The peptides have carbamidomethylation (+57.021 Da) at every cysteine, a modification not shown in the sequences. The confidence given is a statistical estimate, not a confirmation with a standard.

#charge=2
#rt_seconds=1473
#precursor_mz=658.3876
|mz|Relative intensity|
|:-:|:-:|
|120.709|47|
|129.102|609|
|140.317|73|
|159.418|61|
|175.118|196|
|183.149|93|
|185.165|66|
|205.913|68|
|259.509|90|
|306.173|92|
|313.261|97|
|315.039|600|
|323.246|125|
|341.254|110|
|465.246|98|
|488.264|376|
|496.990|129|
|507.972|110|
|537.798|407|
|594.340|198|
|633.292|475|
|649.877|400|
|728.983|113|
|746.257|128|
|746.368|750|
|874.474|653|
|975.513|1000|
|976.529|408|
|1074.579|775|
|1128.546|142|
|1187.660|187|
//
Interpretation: KLVTKLQNSER [0.99]
Mods: none | Elemental formula: C56H102N18O18 | Mass error: -1.0 ppm | Share of listed intensity explained: 66% | From protein: Nuclear protein 1 (NUPR1, O60356) | Protein's organism: Homo sapiens | Neutral mass: 1314.761 Da | Residues the ladder does not order: Q7-E10
Ions assigned: 175.12 [y1]; 633.29 [y5]; 746.37 [y6]; 874.47 [y7]; 975.51 [y8]; 488.26 [y8^2]; 1074.58 [y9]; 537.80 [y9^2]; 1187.66 [y10]; 594.34 [y10^2]; 341.25 [b3]; 323.25 [b3-18]; 313.26 [a3]; 649.88 [p-17^2]

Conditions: Species: Homo sapiens. The digesting enzyme was trypsin. MS2 fragmentation method: HCD.